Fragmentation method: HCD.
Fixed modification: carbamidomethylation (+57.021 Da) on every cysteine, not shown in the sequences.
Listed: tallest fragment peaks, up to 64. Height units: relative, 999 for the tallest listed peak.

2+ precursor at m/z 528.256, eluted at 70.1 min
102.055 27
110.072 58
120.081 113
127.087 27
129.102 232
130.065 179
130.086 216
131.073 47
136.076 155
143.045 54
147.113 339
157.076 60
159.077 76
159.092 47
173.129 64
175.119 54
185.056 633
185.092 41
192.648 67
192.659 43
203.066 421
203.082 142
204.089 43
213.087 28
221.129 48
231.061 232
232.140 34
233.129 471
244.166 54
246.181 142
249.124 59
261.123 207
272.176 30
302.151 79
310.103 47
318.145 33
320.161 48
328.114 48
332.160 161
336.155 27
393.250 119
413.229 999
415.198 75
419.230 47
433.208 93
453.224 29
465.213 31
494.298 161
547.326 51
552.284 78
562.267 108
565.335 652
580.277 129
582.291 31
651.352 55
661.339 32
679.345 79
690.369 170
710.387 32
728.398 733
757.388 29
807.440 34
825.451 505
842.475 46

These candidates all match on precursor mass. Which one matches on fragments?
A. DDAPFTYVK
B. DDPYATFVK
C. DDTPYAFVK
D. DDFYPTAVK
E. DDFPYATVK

Candidate B. For the b and y ions, the match counts are 5 for A, 10 for B, 6 for C, 5 for D and 5 for E.

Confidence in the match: 0.99
Labelled peaks: 147.113: y1, 246.181: y2, 393.250: y3, 494.298: y4, 565.335: y5, 728.398: y6, 825.451: y7, 413.229: y7 2+, 231.061: b2, 328.114: b3, 129.102: y1-H2O, 130.086: y1-NH3, 547.326: y5-H2O, 710.387: y6-H2O, 807.440: y7-H2O, 310.103: b3-H2O, 203.066: a2, 185.092: internal DP-CO, 213.087: internal DP, 221.129: internal TF-CO, 233.129: internal PY-CO, 249.124: internal TF, 261.123: internal PY, 302.151: internal ATF-H2O, 318.145: internal YAT-H2O, 320.161: internal ATF, 332.160: internal PYA, 336.155: internal YAT, 419.230: internal ATFV, 433.208: internal PYAT, 580.277: internal PYATF, 679.345: internal PYATFV, 120.081: immonium F, 136.076: immonium Y